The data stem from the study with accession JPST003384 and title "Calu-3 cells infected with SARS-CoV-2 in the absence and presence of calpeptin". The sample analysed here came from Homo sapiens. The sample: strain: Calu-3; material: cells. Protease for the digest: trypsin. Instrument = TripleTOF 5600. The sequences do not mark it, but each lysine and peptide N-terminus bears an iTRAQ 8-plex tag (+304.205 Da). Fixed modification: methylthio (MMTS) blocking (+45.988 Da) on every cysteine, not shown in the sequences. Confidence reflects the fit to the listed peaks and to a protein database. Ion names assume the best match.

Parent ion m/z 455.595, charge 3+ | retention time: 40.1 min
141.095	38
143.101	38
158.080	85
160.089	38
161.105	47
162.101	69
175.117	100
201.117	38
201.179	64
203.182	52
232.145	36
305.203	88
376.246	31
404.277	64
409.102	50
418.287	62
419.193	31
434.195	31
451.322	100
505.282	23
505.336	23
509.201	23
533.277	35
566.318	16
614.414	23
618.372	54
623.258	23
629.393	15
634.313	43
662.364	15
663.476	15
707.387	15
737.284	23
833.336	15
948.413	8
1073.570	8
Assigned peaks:
175.117,y1 +R
232.145,y2 +G
434.195,y4 +SD
533.277,y5 +V
634.313,y6 +T
376.246,b1 +A
505.282,b2 +E
618.372,b3 +I
Interpretation: AEIITVSDGR [99%]
Modifications: only the fixed ones
Formula: C51[13C]7H101N16[15N]O20
Theoretical neutral mass: 1363.7614 Da
Share of listed intensity explained: 24%
From protein: Vacuolar protein-sorting-associated protein 25 (VPS25, Q9BRG1)
Residues the ladder does not order: S7-D8